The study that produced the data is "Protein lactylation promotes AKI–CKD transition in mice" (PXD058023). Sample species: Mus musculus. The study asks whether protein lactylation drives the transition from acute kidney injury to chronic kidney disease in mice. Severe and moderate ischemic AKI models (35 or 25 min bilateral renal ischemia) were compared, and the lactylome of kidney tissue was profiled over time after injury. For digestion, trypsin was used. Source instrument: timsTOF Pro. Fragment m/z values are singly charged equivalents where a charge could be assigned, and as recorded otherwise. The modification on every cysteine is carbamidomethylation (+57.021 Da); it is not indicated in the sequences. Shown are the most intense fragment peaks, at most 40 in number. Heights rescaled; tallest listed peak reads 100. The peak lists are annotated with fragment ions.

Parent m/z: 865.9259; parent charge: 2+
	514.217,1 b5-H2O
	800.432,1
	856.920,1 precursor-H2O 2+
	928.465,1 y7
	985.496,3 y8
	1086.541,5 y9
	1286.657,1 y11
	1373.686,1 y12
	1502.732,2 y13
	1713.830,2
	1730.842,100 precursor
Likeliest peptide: IDESSLTGESDHVK[+86.0368]K (very weak)